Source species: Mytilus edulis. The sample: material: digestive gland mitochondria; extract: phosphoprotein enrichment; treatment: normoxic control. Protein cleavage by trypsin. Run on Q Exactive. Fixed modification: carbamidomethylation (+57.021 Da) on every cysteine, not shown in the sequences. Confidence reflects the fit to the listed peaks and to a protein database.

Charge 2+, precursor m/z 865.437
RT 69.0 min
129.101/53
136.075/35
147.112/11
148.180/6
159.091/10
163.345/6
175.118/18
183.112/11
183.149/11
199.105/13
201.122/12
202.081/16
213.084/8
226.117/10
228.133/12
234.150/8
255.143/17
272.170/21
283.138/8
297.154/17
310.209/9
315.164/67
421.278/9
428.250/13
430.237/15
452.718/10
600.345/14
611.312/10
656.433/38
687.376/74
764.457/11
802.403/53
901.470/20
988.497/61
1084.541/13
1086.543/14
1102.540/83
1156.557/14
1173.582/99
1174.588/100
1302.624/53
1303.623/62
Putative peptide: ISNLEANSVDSGIGTPR 99%
Formula: C71H120N22O28
Theoretical neutral mass: 1728.8642 Da
Bond coverage: 13 of 16
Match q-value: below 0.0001
Measured neutral mass: 1728.859 Da
Residues the ladder does not order: I1-S2, G12-I13, G14-T15
Peaks accounted for:
  175.118 y1
  272.170 y2
  430.237 y4
  600.345 y6
  687.376 y7
  802.403 y8
  901.470 y9
  988.497 y10
  1102.540 y11
  1173.582 y12
  1302.624 y13
  201.122 b2
  315.164 b3
  428.250 b4
  255.143 y2-NH3
  1084.541 y11-H2O
  1156.557 y12-NH3
  183.112 b2-H2O
  297.154 b3-H2O
  199.105 internal TP
  202.081 internal SN
  228.133 internal NL
  1174.588 y12 iso1
  1303.623 y13 iso1